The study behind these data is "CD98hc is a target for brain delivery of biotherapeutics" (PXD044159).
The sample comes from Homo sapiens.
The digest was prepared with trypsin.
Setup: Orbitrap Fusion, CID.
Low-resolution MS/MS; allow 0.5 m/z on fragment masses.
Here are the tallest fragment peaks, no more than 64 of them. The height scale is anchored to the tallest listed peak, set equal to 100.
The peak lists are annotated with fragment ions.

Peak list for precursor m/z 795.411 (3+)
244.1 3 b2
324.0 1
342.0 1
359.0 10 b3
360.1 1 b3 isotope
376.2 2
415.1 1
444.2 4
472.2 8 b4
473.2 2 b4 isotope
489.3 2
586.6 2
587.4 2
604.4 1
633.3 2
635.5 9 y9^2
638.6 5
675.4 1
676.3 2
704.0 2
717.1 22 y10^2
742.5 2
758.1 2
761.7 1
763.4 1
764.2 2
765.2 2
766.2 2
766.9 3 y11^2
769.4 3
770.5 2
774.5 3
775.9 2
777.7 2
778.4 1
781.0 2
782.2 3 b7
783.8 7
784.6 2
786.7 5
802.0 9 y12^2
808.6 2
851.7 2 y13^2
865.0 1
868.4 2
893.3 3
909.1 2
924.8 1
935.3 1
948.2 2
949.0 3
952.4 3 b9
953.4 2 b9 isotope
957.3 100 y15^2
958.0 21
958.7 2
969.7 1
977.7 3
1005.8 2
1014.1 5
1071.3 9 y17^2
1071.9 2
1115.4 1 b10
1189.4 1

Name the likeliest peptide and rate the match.
NEDIPNVAVYPHNGM[Oxidation]IDLK[TMT6plex]
Confidence: strong, 95%
Other contenders: none in contention